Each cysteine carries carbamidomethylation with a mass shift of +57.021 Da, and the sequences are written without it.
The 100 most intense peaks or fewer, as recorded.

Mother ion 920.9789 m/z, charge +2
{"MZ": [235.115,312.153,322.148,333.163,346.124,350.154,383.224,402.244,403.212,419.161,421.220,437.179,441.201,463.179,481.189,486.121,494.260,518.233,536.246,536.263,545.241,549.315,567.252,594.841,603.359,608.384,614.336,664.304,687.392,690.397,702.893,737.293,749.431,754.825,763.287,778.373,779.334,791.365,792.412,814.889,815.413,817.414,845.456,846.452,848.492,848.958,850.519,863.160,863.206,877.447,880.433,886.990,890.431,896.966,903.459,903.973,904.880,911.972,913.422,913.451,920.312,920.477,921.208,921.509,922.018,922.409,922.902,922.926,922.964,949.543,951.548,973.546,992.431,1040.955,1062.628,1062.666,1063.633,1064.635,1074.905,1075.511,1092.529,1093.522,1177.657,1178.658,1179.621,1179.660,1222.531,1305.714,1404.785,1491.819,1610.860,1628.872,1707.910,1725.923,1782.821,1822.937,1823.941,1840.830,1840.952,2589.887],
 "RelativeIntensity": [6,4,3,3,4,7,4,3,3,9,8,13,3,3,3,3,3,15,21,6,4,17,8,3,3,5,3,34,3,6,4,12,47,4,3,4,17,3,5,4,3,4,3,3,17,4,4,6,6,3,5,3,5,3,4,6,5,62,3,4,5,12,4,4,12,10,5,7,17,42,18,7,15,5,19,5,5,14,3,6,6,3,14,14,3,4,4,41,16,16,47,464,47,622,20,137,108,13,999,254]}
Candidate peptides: {"DPHSVQDITVSLFVQR": "near certain, 99%"}
Mods: none
Formula: C81H129N23O26
Calculated mass: 1839.9479 Da
Explained intensity: 75%
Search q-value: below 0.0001
Precursor neutral mass: 1839.943 Da
Marked peaks: a3 322.15 | y3 402.24 | int PHSV 421.22 | b4 437.18 | b5-H2O 518.23 | b5 536.25 | y4 549.32 | b6 664.30 | y12^2+ 702.89 | y6 749.43 | b7 779.33 | y7 848.49 | parent-H2O^2+ 911.97 | y8 949.54 | y9 1062.63 | y9 M+1 1063.63 | b10-NH3 1075.51 | b10 1092.53 | y10 1177.66 | y10 M+1 1178.66 | y10 M+2 1179.66 | y11 1305.71 | y12 1404.79 | y13 1491.82 | y14-H2O 1610.86 | y14 1628.87 | y15-H2O 1707.91 | y15 1725.92 | parent 1840.95

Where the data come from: Digestion: trypsin. Instrument | timsTOF Pro.